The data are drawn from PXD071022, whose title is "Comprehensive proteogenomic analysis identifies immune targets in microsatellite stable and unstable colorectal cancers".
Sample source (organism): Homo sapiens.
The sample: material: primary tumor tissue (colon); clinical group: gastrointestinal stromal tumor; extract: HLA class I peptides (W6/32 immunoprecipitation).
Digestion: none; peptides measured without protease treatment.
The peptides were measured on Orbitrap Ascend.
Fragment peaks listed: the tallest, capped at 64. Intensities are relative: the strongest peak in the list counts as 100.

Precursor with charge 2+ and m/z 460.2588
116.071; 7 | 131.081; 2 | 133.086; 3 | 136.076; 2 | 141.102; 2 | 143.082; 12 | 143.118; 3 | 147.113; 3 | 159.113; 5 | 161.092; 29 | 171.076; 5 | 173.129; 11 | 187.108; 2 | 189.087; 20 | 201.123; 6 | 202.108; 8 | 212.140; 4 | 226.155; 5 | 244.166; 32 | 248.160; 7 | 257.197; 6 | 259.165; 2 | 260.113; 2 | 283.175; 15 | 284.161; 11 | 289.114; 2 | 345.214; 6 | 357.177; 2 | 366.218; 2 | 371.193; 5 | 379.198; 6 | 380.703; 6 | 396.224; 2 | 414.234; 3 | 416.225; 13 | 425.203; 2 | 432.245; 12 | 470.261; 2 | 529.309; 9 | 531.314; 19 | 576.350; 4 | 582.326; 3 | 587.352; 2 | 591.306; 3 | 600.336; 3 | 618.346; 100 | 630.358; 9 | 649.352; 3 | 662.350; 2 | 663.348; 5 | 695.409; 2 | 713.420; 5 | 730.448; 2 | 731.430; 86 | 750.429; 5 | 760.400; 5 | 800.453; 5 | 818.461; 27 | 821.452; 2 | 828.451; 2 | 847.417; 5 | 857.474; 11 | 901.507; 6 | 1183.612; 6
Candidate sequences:
1. TSLSVSTPK (near certain, 99%)
PTMs: none; Elemental formula: C39H70N10O15; Monoisotopic mass: 918.5022 Da; Explained intensity: 67%; Bond coverage: 8 of 8; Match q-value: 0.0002; Taxon: Homo sapiens
Peaks accounted for: y1 at 147.113; int. SV-28 at 159.113; a2 at 161.092; b2-18 at 171.076; int. SL-28 at 173.129; int. SV at 187.108; b2 at 189.087; int. SL at 201.123; y2-18 at 226.155; y2 at 244.166; b3-18 at 284.161; y3 at 345.214; y7^2 at 366.218; b4-18 at 371.193; y4-18 at 414.234; y4 at 432.245; b5-18 at 470.261; y5 at 531.314; y6-18 at 600.336; y6 at 618.346; y7-18 at 713.420; y7 at 731.430; y8-18 at 800.453; y8 at 818.461